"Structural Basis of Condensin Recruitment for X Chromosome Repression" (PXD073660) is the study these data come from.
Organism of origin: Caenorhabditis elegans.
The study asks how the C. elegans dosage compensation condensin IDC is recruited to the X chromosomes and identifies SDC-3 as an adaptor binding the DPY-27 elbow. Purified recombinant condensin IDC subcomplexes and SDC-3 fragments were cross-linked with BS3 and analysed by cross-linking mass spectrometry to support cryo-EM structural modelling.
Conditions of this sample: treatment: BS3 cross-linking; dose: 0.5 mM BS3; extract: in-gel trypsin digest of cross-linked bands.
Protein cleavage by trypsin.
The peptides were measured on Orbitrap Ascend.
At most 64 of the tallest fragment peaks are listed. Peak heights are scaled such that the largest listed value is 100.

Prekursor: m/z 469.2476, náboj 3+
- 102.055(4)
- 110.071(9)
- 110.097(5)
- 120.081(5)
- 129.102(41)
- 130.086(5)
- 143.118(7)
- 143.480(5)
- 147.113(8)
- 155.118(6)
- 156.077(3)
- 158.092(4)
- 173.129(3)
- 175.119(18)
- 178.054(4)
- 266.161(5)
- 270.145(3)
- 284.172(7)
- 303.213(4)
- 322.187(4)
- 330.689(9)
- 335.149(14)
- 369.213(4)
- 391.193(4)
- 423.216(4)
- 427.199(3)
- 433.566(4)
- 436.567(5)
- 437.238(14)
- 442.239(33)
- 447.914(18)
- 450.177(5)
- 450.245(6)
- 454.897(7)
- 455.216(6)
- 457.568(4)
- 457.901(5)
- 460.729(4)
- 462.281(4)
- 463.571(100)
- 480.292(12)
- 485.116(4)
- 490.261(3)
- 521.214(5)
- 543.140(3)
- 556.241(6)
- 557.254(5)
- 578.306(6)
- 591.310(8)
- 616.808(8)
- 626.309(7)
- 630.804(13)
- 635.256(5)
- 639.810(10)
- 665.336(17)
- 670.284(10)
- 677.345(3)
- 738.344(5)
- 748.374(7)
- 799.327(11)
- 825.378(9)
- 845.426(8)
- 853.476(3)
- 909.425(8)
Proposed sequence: (+26.02)-KDVKPM(+15.99)SQQFR
Est. probability: 0.75
Next best: another sequence or form (0.25)
Matched peaks: 463.571 is precursor-NH3 3+ | 175.119 is y(1) | 447.914 is precursor-CH4SO 3+ | 665.336 is y(5) | 845.426 is y(7)-CH4SO | 909.425 is y(7) | 748.374 is y(6)-CH4SO | 626.309 is y(10) 2+ | 455.216 is y(7) 2+ | 450.245 is y(3) | 155.118 is b(1) | 578.306 is y(4) | 120.081 is immonium F | 423.216 is y(7)-CH4SO 2+ | 369.213 is b(3) | 322.187 is y(2) | 158.092 is y(1)-NH3 | 270.145 is b(2)